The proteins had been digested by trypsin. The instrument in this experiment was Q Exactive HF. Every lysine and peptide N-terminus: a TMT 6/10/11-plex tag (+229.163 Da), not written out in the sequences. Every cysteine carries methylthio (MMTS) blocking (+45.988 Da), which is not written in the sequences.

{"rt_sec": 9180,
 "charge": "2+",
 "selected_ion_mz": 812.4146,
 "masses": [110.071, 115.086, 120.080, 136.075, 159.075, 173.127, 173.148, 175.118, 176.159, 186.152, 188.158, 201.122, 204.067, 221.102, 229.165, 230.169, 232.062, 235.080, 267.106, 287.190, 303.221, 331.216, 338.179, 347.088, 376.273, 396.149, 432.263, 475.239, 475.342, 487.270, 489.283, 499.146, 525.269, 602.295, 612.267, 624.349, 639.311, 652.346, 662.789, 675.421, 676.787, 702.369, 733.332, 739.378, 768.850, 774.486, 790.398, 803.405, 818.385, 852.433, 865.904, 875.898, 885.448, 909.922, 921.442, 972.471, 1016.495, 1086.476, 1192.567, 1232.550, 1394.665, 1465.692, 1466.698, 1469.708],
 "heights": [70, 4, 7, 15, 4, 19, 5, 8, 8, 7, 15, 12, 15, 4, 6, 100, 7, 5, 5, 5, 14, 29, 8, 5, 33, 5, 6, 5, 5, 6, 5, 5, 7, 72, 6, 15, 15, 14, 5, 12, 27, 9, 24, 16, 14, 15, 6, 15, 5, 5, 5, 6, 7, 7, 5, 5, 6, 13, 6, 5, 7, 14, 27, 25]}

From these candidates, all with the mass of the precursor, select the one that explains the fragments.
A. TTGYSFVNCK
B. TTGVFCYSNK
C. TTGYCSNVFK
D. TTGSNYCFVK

Option A. b and y ions matched to peaks: 11 for A, 5 for B, 7 for C and 6 for D.

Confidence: near certain, 99%
Peak assignments: y1 (376.273), y2 (525.269), y3 (639.311), y5 (885.448), y6 (972.471), y8 (1192.567), b1 (331.216), b2 (432.263), b3 (489.283), b4 (652.346), b5 (739.378), a1 (303.221), a4 (624.349), parent-H2O²⁺ (803.405), Imm-F (120.080), Imm-Y (136.075), tag ion (230.169)